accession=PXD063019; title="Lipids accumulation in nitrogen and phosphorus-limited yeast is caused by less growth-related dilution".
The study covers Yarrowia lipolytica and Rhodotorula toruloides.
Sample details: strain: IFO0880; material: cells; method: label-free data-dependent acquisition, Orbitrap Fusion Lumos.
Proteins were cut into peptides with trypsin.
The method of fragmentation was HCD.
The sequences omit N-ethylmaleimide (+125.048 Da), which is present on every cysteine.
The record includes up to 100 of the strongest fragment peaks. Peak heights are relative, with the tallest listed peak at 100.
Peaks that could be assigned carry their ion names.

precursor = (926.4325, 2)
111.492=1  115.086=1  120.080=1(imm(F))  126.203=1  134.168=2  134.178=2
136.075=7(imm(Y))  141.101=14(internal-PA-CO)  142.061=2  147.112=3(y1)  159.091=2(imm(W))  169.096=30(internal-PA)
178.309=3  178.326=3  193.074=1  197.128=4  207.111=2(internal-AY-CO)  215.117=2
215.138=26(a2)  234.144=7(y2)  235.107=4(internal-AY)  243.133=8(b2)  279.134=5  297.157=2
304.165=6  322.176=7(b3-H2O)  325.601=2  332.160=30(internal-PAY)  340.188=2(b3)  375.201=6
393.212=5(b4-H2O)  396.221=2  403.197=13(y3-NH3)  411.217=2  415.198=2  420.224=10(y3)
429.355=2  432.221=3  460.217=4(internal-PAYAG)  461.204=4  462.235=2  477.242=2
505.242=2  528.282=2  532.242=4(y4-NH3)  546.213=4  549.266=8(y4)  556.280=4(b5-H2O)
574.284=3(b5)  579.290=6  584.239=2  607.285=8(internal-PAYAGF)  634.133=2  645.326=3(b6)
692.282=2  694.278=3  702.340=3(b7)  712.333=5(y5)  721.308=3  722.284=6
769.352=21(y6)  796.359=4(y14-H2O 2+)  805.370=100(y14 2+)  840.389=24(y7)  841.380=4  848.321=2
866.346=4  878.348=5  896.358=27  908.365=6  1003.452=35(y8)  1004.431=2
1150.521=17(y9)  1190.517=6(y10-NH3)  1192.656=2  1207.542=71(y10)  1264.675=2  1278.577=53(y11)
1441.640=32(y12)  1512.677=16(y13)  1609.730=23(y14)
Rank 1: EIPAYAGFYAGYEWSK
Chance of being right: 0.99
Mods: none
Calculated mass: 1850.8516 Da
Mass error: -0.6 ppm
Intensity explained: 81%
Backbone bonds with an ion: 14 of 15
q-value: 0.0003
Precursor neutral mass: 1850.850 Da
Residues the ladder does not order: E1-I2